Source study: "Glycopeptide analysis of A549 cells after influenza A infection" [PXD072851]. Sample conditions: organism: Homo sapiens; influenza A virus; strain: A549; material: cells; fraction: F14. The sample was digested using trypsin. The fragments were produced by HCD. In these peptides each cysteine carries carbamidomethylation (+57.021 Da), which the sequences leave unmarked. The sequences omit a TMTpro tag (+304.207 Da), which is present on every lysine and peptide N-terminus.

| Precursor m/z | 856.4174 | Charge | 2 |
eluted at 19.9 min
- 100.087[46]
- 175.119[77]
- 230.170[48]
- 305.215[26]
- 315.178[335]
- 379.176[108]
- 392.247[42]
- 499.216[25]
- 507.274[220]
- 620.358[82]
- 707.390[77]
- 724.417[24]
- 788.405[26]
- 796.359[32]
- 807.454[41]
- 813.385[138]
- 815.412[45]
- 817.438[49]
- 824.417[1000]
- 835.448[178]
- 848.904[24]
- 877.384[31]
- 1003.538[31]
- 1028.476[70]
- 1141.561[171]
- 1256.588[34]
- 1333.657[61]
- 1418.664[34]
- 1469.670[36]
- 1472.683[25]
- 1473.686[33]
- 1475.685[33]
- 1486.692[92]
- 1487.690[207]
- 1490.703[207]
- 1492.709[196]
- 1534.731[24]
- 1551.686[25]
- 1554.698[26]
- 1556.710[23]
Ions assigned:
175.119  y(1)
379.176  y(3)
877.384  y(8)
392.247  b(1)
507.274  b(2)
620.358  b(3)
707.390  b(4)
835.448  b(5)
1003.538  b(7)
1333.657  b(10)
315.178  y(3)-64
813.385  y(8)-64
1028.476  y(10)-64
1141.561  y(11)-64
1256.588  y(12)-64
817.438  b(5)-18
807.454  a(5)
824.417  parent-64^2+
499.216  internal-PASQD
305.215  intact tag
Best match: SDISQPASQDGM[Oxidation]R [99%]
Mods: oxidation on M12 | Precursor mass error: +2.0 ppm | Share of listed intensity explained: 70% | From protein: Formin-binding protein 4 (FNBP4, Q8N3X1) | Protein's organism: Homo sapiens